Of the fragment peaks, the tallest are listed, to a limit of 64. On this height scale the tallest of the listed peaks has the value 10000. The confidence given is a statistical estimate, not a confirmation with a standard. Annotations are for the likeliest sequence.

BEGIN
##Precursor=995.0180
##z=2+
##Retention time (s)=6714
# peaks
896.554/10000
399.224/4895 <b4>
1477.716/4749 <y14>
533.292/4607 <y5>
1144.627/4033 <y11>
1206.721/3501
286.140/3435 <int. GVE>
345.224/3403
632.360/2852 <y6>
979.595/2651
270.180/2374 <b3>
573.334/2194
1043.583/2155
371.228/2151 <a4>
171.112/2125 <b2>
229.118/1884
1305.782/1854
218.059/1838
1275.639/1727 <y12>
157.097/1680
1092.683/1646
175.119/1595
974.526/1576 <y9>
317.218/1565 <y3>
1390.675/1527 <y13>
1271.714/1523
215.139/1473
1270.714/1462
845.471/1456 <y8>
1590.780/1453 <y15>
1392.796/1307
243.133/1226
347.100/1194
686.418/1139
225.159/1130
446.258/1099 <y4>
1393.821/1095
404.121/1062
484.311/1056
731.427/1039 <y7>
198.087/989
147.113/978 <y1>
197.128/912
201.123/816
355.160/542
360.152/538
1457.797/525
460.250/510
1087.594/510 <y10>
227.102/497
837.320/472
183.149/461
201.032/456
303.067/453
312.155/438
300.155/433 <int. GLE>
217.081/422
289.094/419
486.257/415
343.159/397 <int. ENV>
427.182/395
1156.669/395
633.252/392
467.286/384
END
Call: IGVEISDMGLENVVSEGIK (prob. 99%)
Precursor error: +3.9 ppm
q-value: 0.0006
Stretches of unproven order: I1-G2, G17-I18

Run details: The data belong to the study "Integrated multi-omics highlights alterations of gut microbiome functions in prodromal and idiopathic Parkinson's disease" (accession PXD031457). Sample conditions: organism: human gut metagenome; material: feces. The digestion used trypsin. Acquisition was done on Q Exactive HF.